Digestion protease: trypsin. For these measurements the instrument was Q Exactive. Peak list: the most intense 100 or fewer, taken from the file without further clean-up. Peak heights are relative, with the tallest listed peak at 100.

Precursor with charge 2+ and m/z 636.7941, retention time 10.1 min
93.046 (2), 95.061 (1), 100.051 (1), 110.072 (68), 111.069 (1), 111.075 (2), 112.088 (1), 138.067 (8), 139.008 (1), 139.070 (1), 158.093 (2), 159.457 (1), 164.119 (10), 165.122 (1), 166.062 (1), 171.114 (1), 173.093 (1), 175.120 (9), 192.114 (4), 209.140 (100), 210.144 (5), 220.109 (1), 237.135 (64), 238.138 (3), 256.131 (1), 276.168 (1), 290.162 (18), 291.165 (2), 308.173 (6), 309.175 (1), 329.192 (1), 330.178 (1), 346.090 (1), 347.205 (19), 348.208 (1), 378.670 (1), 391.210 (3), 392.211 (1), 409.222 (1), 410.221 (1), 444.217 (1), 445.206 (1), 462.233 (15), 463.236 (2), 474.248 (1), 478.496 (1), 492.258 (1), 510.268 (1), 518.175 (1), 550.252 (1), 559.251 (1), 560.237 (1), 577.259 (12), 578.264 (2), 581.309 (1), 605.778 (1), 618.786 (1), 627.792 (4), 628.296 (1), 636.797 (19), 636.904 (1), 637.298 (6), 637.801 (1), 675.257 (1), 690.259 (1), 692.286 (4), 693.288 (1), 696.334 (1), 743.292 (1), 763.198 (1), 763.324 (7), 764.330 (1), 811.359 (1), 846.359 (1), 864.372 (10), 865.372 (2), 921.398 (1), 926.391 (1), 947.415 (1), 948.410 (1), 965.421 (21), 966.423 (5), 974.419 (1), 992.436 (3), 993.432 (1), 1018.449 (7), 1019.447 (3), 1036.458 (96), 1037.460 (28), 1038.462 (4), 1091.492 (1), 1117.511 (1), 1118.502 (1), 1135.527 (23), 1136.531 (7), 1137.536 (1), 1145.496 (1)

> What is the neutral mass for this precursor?
1271.574 Da. Working: subtract the proton mass 1.00728 from the m/z, then multiply by 2.

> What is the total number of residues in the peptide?
12 amino acid residues.

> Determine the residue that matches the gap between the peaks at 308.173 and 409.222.
Difference 101.049, in line with threonine (T) (residue mass 101.048).

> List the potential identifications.
1) HVATTADDDATR 99%

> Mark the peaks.
y1 (175.12); y2 (276.17); y3 (347.21); y4 (462.23); y5 (577.26); y6 (692.29); y7 (763.32); y8 (864.37); y9 (965.42); y10 (1036.46); y11 (1135.53); b2 (237.14); b3 (308.17); b4 (409.22); b5 (510.27); b6 (581.31); b7 (696.33); b8 (811.36); b9 (926.39); y1-NH3 (158.09); y3-H2O (329.19); y3-NH3 (330.18); y4-H2O (444.22); y4-NH3 (445.21); y5-H2O (559.25); y5-NH3 (560.24); y6-NH3 (675.26); y8-H2O (846.36); y9-H2O (947.42); y10-H2O (1018.45); y11-H2O (1117.51); b3-H2O (290.16); b4-H2O (391.21); b5-H2O (492.26); a2 (209.14); precursor-H2O++ (627.79); precursor++ (636.80); VA internal (171.11); AT internal (173.09); DDD internal (346.09); imm. H (110.07); imm. R-NH3 (112.09); imm. H iso1 (111.08); a2 iso1 (210.14); b2 iso1 (238.14); b3-H2O iso1 (291.17); b3 iso1 (309.18); y3 iso1 (348.21); b4-H2O iso1 (392.21); b4 iso1 (410.22); y4 iso1 (463.24); y5 iso1 (578.26); precursor-H2O++ iso1 (628.30); precursor++ iso1 (637.30); precursor++ iso2 (637.80); y6 iso1 (693.29); y7 iso1 (764.33); y8 iso1 (865.37); y9-H2O iso1 (948.41); y9 iso1 (966.42); y10-H2O iso1 (1019.45); y10 iso1 (1037.46); y10 iso2 (1038.46); y11 iso1 (1136.53); y11 iso2 (1137.54)

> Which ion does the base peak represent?
It is a2 at m/z 209.140: the first 2 residues (HV), charge 1+, minus CO.